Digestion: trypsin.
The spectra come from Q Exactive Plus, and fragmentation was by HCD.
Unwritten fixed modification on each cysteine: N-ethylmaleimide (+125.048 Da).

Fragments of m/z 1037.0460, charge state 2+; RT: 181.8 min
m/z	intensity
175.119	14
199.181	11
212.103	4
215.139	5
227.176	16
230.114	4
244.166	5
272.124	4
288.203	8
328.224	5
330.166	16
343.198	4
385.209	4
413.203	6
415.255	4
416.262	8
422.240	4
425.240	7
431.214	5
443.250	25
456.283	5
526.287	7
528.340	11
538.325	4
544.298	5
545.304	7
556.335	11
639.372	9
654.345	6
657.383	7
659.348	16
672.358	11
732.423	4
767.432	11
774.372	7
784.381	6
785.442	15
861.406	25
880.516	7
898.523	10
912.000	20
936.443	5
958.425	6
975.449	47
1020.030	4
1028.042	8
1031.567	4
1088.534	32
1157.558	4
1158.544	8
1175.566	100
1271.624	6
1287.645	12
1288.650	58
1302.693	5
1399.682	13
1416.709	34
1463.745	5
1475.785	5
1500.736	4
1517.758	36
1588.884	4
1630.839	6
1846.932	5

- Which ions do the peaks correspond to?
  y_1 at 175.119, y_2 at 288.203, y_3 at 416.262, y_4 at 545.304, y_5 at 659.348, y_6 at 774.372, y_7 at 861.406, y_8 at 975.449, y_9 at 1088.534, y_10 at 1175.566, y_11 at 1288.650, y_12 at 1416.709, y_13 at 1517.758, y_14 at 1630.839, b_2 at 227.176, b_3 at 328.224, b_4 at 443.250, b_5 at 556.335, b_6 at 657.383, b_7 at 785.442, b_8 at 898.523, y_8-NH3 at 958.425, y_10-H2O at 1157.558, y_10-NH3 at 1158.544, y_11-NH3 at 1271.624, y_12-NH3 at 1399.682, y_13-NH3 at 1500.736, b_4-H2O at 425.240, b_5-H2O at 538.325, b_6-H2O at 639.372, b_7-H2O at 767.432, b_8-H2O at 880.516, a_2 at 199.181, a_4 at 415.255, a_5 at 528.340, precursor-H2O 2+ at 1028.042, internal TQ-H2O at 212.103, internal LT at 215.139, internal TQ at 230.114, internal LTD at 330.166, internal LTQ at 343.198, internal TDLT at 431.214, internal LTQL at 456.283

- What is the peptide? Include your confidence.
  1. LLTDLTQLSLNSDNEQLR (firm, 99%)

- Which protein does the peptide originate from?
  MMS19 nucleotide excision repair protein (Mms19, Q95U54), residues 671 to 688.

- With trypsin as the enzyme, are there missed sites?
  No missed sites.

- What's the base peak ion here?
  m/z 1175.566 is labelled y_10, which refers to the last 10 residues (SLNSDNEQLR), charge 1+.